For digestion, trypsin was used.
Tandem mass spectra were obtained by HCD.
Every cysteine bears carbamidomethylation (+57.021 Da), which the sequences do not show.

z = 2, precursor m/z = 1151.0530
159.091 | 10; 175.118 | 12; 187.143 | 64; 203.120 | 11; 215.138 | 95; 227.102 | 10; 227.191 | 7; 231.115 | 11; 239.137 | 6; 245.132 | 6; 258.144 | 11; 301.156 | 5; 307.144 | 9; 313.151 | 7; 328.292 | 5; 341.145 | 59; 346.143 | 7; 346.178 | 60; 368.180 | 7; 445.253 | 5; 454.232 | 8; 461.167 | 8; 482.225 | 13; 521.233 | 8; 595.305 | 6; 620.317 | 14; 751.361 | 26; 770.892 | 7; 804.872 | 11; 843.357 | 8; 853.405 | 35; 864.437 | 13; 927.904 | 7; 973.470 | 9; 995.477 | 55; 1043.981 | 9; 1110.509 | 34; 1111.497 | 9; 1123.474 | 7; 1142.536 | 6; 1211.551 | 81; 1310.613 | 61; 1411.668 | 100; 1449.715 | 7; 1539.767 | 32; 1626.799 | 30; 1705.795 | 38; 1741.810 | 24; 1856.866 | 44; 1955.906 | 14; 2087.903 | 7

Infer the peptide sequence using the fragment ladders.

At charge 2+, a precursor m/z of 1151.0530 gives a neutral mass of 2300.091 Da.

y fragments, read from the C-terminus, starting with one water and one proton (19.018):
y1 175.118: +156.100 = R
y? 620.317: +445.199 = a gap that this step does not resolve
y? 751.361: +131.044 = M
y? 864.437: +113.076 = L/I
y? 995.477: +131.040 = M
y? 1110.509: +115.032 = D
y? 1211.551: +101.042 = T
y? 1310.613: +99.062 = V
y? 1411.668: +101.055 = T
y? 1539.767: +128.099 = K
y? 1626.799: +87.032 = S
y? 1741.810: +115.011 = D
y? 1955.906: +214.096 = a gap, perhaps D + V
The whole peptide (MH+) lies 345.19 above the last y ion, matching a gap that this step does not resolve

The b ladder begins at 1.007 (a proton) and is read from the N-terminus:
b2 215.138: +214.131 = a gap, perhaps L/I + T
b3 346.178: +131.040 = M
b4 445.253: +99.075 = V

Joining the ladders at b 445.253 and y 1741.810: 115.04 = D

From these steps alone: {214.131}MVDDSKTVTDMLM{445.199}R. Any L could be I.

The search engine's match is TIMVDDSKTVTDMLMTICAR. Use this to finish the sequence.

The gap of 214.131 is TI, calculated 214.132.
The gap of 445.199 is TIC(+57.02)A, calculated 445.200.
Its calculated mass is 2300.088 Da, and the precursor gives 2300.091.

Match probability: 99%
Peak identities: y12 1411.668, b2 215.138, y10 1211.551, a2 187.143, y11 1310.613, b3 346.178, y8 995.477, y16 1856.866, y9 1110.509, y13 1539.767, y14 1626.799, y6 751.361, y15 1741.810, y5 620.317, y17 1955.906, y7 864.437, y1 175.118, int(MV-CO) 203.120, int(MV) 231.115, b9-H2O 973.470, y18(2+) 1043.981, int(MVDD) 461.167, int(MVD) 346.143, parent-NH3(2+) 1142.536, int(IM) 245.132, b4 445.253